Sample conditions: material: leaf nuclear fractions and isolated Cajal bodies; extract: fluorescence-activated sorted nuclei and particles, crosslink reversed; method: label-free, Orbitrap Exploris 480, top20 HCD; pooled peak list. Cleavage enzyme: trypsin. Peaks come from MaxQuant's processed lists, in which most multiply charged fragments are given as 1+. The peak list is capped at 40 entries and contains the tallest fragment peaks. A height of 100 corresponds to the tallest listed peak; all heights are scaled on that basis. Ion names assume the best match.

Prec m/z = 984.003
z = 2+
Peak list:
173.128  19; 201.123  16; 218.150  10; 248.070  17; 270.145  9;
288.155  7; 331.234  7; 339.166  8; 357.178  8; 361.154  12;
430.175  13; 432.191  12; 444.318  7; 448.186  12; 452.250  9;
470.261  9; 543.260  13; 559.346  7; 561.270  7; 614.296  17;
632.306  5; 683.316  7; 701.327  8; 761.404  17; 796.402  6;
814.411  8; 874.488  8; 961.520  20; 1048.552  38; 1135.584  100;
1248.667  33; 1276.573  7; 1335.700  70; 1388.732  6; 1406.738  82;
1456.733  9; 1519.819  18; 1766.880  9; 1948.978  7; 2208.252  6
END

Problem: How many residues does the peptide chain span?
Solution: The peptide is 19 residues long.

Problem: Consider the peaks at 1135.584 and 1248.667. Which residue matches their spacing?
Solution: They sit 113.083 apart, and that matches leucine or isoleucine (L/I) (residue mass 113.084).

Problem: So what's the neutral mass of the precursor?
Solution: Taking the proton mass 1.00728 off the m/z and then multiplying by 2 gives 1965.991 Da.

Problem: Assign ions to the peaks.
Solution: {"218.150": "y2 +AK", "331.234": "y3 +L", "444.318": "y4 +L", "559.346": "y5 +D", "761.404": "y7 +SD", "874.488": "y8 +L", "961.520": "y9 +S", "1048.552": "y10 +S", "1135.584": "y11 +S", "1248.667": "y12 +L", "1335.700": "y13 +S", "1406.738": "y14 +A", "1519.819": "y15 +I", "1766.880": "y17 +SC(cam)", "201.123": "b2 +TV", "288.155": "b3 +S", "448.186": "b4 +C(cam)", "561.270": "b5 +I", "632.306": "b6 +A", "1388.732": "y14-H2O", "270.145": "b3-H2O", "430.175": "b4-H2O", "543.260": "b5-H2O", "614.296": "b6-H2O", "701.327": "b7-H2O", "814.411": "b8-H2O", "173.128": "a2", "248.070": "SC(cam) internal", "361.154": "SC(cam)I internal", "432.191": "SC(cam)IA internal"}

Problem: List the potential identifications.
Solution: TVSC(cam)IASLSSSLSDDLLAK [almost certain, 99%]